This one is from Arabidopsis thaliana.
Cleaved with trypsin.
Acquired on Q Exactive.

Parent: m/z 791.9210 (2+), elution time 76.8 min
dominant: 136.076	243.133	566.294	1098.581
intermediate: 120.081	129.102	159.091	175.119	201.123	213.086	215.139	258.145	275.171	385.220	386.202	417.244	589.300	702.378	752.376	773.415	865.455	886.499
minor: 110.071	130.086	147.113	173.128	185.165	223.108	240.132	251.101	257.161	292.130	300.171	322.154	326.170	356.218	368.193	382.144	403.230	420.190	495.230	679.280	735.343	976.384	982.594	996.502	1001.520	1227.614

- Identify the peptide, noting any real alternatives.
  LEIEPDIALGDLER
Posterior probability: 0.99

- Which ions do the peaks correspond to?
  y1 +R 175.119, y3 +LE 417.244, y5 +GD 589.300, y6 +L 702.378, y7 +A 773.415, y8 +I 886.499, y9 +D 1001.520, y10 +P 1098.581, y11 +E 1227.614, b2 +LE 243.133, b3 +I 356.218, a2 215.139, internal-PDI 326.170

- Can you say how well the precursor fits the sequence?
  The error is +1.5 ppm relative to the theoretical m/z of 791.9198.

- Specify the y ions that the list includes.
  y1, y3, y5, y6, y7, y8, y9, y10 and y11.

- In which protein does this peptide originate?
  V-type proton ATPase subunit a1 (VHA-a1, Q8RWZ7), residues 92 to 105 (not unique: other genes encoding it, 3).